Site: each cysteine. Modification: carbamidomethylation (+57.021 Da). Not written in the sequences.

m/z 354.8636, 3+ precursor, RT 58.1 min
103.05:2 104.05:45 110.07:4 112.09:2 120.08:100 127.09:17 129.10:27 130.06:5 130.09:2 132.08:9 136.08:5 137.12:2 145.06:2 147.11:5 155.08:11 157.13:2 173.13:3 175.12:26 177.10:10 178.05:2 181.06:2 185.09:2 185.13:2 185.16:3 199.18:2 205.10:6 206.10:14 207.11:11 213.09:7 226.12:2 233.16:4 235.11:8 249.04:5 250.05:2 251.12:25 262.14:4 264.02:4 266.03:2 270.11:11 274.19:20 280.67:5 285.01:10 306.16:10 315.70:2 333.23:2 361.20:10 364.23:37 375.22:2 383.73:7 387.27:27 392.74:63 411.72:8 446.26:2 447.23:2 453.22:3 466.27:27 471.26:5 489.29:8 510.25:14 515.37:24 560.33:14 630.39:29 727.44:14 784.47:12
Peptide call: MFGPDKLVR
P(correct): 99%
Runners-up: nothing close
Molecular formula: C48H79N13O12S
Calculated monoisotopic mass: 1061.5692 Da
Mass error: -0.2 ppm
Protein: DNA repair protein XRCC1 (XRCC1, P18887)
Order not shown by the fragments: none
Annotated peaks: 104.05 imm. M | 112.09 imm. R-NH3 | 120.08 imm. F | 127.09 int(GP-CO) | 155.08 int(GP) | 175.12 y1 | 177.10 int(FG-CO) | 185.09 int(PD-CO) | 205.10 int(FG) | 213.09 int(PD) | 251.12 a2 | 270.11 int(GPD) | 274.19 y2 | 315.70 y5²⁺ | 364.23 y6²⁺ | 383.73 y7-H2O²⁺ | 387.27 y3 | 392.74 y7²⁺ | 466.27 y8²⁺ | 515.37 y4 | 630.39 y5 | 727.44 y6 | 784.47 y7

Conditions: The analysed material came from Homo sapiens. Sample details: material: UPS1 protein standard spike-in; dose: 100 fmol UPS1; method: Q Exactive shotgun LC-MS/MS. The proteins underwent trypsin digestion. Dissociation method: HCD.